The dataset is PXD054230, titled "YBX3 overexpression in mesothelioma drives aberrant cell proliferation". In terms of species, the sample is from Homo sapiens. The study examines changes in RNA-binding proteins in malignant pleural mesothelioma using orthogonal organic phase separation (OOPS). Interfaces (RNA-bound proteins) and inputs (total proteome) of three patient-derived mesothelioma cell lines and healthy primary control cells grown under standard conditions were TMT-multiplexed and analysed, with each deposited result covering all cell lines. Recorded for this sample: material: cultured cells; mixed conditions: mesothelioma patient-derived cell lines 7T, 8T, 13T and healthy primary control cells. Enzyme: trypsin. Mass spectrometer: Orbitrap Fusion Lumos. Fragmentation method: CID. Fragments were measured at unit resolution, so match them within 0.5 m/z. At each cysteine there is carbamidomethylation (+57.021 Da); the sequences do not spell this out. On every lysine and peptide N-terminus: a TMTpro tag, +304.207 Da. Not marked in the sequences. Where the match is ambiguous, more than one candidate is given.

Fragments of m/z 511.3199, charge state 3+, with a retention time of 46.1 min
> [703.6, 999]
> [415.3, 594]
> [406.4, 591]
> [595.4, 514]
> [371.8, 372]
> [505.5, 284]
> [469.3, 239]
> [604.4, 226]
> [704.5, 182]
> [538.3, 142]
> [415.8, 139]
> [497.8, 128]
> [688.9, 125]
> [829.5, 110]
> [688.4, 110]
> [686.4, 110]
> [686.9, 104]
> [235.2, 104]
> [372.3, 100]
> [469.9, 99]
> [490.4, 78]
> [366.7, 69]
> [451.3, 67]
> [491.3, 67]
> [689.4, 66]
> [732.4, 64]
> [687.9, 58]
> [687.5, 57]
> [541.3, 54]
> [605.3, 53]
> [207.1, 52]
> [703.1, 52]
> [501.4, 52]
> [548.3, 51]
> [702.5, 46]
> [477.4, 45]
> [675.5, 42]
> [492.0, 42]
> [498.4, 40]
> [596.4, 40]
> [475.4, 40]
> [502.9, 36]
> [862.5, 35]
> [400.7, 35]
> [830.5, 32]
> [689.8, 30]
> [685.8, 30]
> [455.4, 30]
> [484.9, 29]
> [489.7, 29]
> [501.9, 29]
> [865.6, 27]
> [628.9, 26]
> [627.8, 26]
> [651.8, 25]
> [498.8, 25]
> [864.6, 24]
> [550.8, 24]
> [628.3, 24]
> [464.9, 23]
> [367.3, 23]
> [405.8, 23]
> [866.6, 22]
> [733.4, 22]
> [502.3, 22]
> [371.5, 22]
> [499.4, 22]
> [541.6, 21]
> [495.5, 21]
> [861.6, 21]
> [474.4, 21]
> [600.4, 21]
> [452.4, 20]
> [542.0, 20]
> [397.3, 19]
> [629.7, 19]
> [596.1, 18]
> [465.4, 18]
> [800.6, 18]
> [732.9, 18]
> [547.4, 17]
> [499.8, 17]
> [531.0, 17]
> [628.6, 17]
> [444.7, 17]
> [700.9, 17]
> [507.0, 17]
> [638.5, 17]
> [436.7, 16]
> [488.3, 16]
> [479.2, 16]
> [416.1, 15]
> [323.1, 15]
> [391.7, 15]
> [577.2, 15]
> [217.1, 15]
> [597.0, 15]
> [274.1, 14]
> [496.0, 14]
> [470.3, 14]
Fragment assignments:
  451.3 y1
  538.3 y2
  595.4 y3
  732.4 y4
  366.7 y4^2+
  829.5 y5
  415.3 y5^2+
  464.9 y6^2+
  604.4 b3
  703.6 b4
  469.3 b6^2+
  497.8 b7^2+
  406.4 y5-H2O^2+
  505.5 prec-H2O^3+
  452.4 y1 M+1
  605.3 b3 M+1
  704.5 b4 M+1
  830.5 y5 M+1
Peptide candidates:
- SVLVPHGSK (confident)
Modifications: only the fixed ones
Molecular formula: C57[13C]14H120N14[15N]4O18
Calculated monoisotopic mass: 1530.9379 Da
Mass error: -0.0 ppm
Share of listed intensity explained: 57%
Protein match: 1,4-alpha-glucan-branching enzyme (GBE1, Q04446)
Neutral mass: 1530.938 Da